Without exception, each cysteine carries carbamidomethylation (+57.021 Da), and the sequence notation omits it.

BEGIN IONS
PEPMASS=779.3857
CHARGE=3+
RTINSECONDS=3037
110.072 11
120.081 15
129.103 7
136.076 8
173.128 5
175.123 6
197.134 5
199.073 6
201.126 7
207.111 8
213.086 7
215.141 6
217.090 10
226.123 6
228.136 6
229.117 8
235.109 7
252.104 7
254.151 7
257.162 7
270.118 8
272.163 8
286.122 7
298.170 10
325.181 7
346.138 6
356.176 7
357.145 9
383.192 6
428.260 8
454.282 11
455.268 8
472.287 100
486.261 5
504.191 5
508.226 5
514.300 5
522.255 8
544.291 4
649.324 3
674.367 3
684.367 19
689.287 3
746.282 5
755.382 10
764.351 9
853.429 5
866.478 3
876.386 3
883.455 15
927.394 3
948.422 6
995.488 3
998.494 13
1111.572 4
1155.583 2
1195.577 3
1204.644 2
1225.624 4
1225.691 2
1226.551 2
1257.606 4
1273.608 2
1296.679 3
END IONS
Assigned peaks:
- 472.287: y4
- 684.367: y6 +PD
- 883.455: y8 +QA
- 998.494: y9 +D
- 1111.572: y10 +L
- 1225.624: y11 +N
- 1296.679: y12 +A
- 235.109: b2 +FS
- 764.351: b7
- 927.394: b8 +Y
- 257.162: y2-NH3
- 454.282: y4-H2O
- 455.268: y4-NH3
- 228.136: y4-NH3++
- 346.138: b3-H2O
- 207.111: a2
- 213.086: int PD
- 229.117: int LD
- 254.151: int SAL-H2O
- 272.163: int SAL
- 120.081: imm F
- 136.076: imm Y
Leading candidate: FSESALEYLANLDQAPDPTVR
Posterior probability: 0.99
Modified residues: none
Chemical formula: C103H158N26O36
Matched intensity: 54%
Cleavages seen: 10 of 20
Protein match: Maestro heat like repeat family member 1 (MROH1, A0A5F9DF50)
Taxon: Oryctolagus cuniculus
Precursor neutral mass: 2335.135 Da

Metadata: Origin (species): Oryctolagus cuniculus cuniculus. Sample conditions: strain: paternal line R; material: spermatozoa. Protein digestion was performed with trypsin. Spectra from TripleTOF 5600.